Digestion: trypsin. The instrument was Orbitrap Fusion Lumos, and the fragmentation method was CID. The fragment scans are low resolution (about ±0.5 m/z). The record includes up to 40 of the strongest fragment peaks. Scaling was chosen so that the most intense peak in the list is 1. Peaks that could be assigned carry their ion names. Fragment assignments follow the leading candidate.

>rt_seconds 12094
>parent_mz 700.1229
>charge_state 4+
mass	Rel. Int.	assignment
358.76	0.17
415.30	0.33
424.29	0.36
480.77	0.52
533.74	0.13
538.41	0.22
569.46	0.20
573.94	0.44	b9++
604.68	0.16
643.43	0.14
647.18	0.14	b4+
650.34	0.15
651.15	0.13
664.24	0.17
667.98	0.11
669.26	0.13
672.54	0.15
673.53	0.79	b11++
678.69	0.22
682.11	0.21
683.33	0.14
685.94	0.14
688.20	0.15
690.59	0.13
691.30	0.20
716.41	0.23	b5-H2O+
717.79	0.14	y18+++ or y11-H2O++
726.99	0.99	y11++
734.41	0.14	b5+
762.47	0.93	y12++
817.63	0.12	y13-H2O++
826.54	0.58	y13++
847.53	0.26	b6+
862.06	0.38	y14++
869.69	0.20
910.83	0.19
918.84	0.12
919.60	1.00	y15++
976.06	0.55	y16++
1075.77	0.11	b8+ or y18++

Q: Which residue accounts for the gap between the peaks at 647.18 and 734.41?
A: The gap is 87.23, which matches serine (S), residue mass 87.03.

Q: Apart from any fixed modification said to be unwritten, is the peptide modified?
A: Yes. Modification(s): a TMT 6/10/11-plex tag on the N-terminus and a TMT 6/10/11-plex tag on K22.

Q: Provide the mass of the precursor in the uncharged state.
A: Applying (m/z − 1.00728) × 4 yields 2796.462 Da.

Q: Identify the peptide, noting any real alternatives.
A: [TMT6plex]-AAFQSLLDAQADEAALDHPDLK[TMT6plex] (confident)

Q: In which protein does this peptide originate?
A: COMM domain-containing protein 3 (Commd3, Q6P9U3), residues 31 to 52.

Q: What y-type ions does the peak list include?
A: y11, y12, y13, y14, y15 and y16.